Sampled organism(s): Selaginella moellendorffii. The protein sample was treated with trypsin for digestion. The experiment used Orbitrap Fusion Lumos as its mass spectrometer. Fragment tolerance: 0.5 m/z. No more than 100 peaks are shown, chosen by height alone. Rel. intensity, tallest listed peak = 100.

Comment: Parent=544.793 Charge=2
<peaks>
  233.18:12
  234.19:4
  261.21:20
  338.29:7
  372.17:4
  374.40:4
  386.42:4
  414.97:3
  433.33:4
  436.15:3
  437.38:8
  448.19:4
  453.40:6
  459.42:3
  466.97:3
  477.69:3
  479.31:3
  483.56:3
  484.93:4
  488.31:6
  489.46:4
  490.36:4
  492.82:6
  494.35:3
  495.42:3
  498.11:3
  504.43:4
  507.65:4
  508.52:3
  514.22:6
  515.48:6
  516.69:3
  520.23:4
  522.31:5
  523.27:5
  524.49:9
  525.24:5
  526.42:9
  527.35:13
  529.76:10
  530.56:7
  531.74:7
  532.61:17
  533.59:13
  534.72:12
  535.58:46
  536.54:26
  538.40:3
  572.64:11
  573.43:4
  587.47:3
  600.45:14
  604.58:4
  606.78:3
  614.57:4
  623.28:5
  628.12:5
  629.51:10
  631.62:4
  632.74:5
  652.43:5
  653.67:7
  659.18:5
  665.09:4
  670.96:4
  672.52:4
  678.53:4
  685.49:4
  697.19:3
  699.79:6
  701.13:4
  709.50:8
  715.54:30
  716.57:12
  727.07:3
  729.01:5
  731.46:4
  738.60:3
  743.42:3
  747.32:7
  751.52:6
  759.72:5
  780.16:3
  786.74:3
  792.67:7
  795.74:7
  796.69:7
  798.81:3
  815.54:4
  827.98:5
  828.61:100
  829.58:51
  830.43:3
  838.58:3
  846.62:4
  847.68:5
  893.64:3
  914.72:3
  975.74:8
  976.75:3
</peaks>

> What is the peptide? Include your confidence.
IFIDYVYR
Confidence: 0.99

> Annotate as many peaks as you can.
[(828.61, "y(6)"), (829.58, "y(6) M+1"), (535.58, "p-H2O 2+"), (715.54, "y(5)"), (261.21, "b(2)"), (600.45, "y(4)"), (233.18, "a(2)"), (716.57, "y(5) M+1"), (437.38, "y(3)"), (338.29, "y(2)"), (751.52, "b(6)"), (652.43, "b(5)"), (374.40, "b(3)"), (914.72, "b(7)")]